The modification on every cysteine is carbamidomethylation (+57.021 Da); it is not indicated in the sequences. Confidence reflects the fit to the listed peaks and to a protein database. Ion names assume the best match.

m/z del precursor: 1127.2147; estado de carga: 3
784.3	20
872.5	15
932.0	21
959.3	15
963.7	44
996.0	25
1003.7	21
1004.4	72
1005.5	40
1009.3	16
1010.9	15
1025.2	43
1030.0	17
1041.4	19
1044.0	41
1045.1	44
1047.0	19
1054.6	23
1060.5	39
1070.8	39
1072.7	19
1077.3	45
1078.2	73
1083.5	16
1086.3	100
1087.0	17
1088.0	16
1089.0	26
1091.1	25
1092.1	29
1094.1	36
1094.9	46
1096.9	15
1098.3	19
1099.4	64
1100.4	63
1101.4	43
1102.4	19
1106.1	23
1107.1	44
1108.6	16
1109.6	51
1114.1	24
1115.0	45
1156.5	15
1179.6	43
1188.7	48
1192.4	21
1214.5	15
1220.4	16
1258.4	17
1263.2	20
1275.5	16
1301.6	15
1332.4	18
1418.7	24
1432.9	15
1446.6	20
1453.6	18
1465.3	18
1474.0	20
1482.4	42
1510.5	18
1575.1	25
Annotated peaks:
  1004.4 y10
  1453.6 y14
  963.7 y18^2+
  1070.8 y20^2+
  1432.9 y26^2+
  1044.0 b18^2+
  1094.9 b19^2+
  1188.7 b21^2+
  1482.4 b26^2+
  1575.1 b29^2+
  1275.5 y13-H2O
  1108.6 b10-NH3
  1192.4 y12 or y22^2+
  1005.5 y10 M+1
Ranked matches:
- ALEMAQVRPEDVDLVLFCTSTPDDLFGGAGR (prob. 90%)
Modifications: only the fixed ones; Monoisotopic mass: 3378.6224 Da; Precursor error: -0.0 ppm; Intensity explained: 25%; Cleavages seen: 9 of 30; Measured neutral mass: 3378.622 Da; Order not shown by the fragments: A1-A5, Q6-D11, V12-D13, L14-F17, S20-T21, P22-F26, G27-A29, G30-R31

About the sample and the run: Protein digestion was performed with trypsin. Fragmentation: CID. Fragment tolerance: 0.5 m/z.